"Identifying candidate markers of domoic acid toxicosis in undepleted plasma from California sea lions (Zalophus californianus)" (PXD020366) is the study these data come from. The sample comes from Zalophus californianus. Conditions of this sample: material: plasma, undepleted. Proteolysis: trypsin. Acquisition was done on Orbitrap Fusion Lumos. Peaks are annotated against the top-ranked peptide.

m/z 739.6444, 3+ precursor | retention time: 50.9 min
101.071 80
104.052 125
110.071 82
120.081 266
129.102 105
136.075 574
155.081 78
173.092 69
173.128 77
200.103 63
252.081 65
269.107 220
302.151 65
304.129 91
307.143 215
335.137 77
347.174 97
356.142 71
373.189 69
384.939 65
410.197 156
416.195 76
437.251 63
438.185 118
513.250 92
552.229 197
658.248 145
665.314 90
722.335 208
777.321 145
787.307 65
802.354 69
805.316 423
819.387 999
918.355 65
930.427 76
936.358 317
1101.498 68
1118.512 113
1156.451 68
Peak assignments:
  307.143 y2 +C[Carbamidomethyl]K
  438.185 y3 +M
  552.229 y4 +N
  665.314 y5 +L
  722.335 y6 +G
  819.387 y7 +P
  410.197 y7²⁺
  1118.512 y10 +GNQ
  269.107 b2 +MH
  356.142 b3 +S
  658.248 b6 +MNG
  805.316 b7 +F
  936.358 b8 +M
  1156.451 b10 +YG
  129.102 y1-H2O
  802.354 y7-NH3
  930.427 y8-NH3
  787.307 b7-H2O
  777.321 a7
  155.081 PG internal
  335.137 YGN internal
  416.195 GLNM internal
  513.250 PGLNM internal
  101.071 immonium Q
  104.052 immonium M
  110.071 immonium H
  120.081 immonium F
  136.075 immonium Y
First choice: MHSMNGFMYGNQPGLNMC[Carbamidomethyl]K (prob. 99%)
PTMs: carbamidomethylation on C18
Calculated mass: 2215.9094 Da
Cleavages seen: 13 of 18
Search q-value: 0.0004
Source protein: Ceruloplasmin (LOC113918504, A0A6J2CL08)
Residues: 620-638
Precursor neutral mass: 2215.911 Da
Order not fixed by the main ion series: M1-H2, M4-G6, N11-Q12, C18-K19